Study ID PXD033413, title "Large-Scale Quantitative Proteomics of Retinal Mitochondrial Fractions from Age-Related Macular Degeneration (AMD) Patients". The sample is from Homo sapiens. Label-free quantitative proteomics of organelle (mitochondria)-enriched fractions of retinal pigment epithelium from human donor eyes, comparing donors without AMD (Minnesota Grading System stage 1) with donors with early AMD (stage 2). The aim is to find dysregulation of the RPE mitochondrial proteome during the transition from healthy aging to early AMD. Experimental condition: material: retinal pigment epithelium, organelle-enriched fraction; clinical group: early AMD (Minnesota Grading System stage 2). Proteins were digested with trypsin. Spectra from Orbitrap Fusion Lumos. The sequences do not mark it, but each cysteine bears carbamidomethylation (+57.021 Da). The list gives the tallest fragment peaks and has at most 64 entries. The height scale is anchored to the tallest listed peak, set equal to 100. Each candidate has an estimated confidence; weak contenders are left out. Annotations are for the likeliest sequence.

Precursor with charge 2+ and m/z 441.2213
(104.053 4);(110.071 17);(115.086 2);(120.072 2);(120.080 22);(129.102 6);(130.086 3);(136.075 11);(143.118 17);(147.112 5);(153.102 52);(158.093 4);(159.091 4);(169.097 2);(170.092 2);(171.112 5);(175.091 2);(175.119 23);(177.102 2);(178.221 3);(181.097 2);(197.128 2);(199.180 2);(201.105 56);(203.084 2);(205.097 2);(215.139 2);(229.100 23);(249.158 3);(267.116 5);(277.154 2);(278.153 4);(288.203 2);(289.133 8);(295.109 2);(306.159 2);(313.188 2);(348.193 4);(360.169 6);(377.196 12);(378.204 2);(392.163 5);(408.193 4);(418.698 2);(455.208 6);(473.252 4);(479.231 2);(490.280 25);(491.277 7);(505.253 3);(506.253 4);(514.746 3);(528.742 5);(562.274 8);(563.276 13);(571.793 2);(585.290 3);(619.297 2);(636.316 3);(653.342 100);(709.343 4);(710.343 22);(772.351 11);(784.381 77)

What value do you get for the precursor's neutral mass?
Applying (m/z − 1.00728) × 2 yields 880.428 Da.

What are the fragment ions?
y1 (175.119), y2 (306.159), y3 (377.196), y4 (490.280), y5 (653.342), y6 (784.381), b2 (229.100), b3 (392.163), y1-NH3 (158.093), y2-NH3 (289.133), y3-NH3 (360.169), y4-NH3 (473.252), y5-NH3 (636.316), a2 (201.105), int AM-CO (175.091), int AM (203.084), int YL-CO (249.158), int MY-CO (267.116), int YL (277.154), int MY (295.109), int YLA (348.193), int MYL (408.193), int MYLA (479.231), Imm-M (104.053), Imm-Y (136.075)

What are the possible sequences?
  PMYLAMR - 99%